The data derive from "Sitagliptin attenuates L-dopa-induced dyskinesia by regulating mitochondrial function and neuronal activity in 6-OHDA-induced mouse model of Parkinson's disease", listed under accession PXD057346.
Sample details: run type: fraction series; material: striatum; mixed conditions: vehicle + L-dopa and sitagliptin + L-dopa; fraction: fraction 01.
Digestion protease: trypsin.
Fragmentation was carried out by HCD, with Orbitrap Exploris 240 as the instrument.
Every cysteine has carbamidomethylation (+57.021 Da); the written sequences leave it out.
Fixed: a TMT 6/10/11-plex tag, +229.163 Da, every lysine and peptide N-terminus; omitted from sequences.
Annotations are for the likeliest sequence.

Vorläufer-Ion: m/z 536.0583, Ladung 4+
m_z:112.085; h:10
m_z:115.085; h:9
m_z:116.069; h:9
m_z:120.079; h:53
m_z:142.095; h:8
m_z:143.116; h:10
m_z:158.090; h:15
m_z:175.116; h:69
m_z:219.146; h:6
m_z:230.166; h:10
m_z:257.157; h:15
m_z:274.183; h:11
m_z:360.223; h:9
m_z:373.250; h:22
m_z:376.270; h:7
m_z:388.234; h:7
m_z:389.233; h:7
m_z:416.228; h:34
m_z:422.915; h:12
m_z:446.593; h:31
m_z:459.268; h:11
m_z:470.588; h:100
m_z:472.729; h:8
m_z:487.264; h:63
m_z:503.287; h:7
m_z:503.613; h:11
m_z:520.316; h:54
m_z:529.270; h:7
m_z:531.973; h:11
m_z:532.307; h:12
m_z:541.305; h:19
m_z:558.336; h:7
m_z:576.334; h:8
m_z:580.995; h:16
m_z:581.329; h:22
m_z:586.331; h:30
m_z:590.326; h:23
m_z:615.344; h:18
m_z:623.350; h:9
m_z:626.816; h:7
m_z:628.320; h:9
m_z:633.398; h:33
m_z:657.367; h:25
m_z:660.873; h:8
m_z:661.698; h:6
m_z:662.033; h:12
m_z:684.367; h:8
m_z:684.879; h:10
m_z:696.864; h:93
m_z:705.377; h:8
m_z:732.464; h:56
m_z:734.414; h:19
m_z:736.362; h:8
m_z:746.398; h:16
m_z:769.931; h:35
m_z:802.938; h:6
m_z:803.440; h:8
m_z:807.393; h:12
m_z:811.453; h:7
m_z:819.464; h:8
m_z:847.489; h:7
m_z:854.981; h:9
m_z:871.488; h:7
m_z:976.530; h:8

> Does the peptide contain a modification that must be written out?
No, there is none to report.

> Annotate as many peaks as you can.
b11^3 = 470.588 | b11-NH3^2 = 696.864 | y1 = 175.116 | b3 = 487.264 | y6 = 732.464 | y4 = 520.316 | immonium F = 120.079 | y13-NH3^2 = 769.931 | b2 = 416.228 | y5 = 633.398 | b4 = 586.331 | b5 = 657.367 | b14^3 = 590.326 | y3 = 373.250 | y12-NH3^2 = 734.414 | b13^3 = 541.305 | y10^2 = 615.344 | b12-NH3^2 = 746.398 | y1-NH3 = 158.090 | y2-NH3 = 257.157 | b12^3 = 503.613 | y2 = 274.183 | a3 = 459.268 | cleaved tag = 230.166 | y11-NH3^2 = 684.879 | immonium R-NH3 = 112.085 | internal VLF = 360.223 | b15^3 = 623.350 | y15-NH3^2 = 854.981 | y14-NH3^2 = 819.464 | b13-NH3^2 isotope = 803.440 | b11^2 = 705.377 | y8 = 976.530 | b9^3 = 389.233 | b13^2 = 811.453 | y4-NH3 = 503.287 | y7 = 847.489 | a4 = 558.336 | a2 = 388.234 | b13-NH3^2 = 802.938

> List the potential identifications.
  GEAVAVRPREDVLFVVR	confident, 99%

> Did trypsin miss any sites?
Yes, 1; the enzyme did not cut after R9.

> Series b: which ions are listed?
b2, b3, b4, b5, b9, b11, b12, b13, b14 and b15.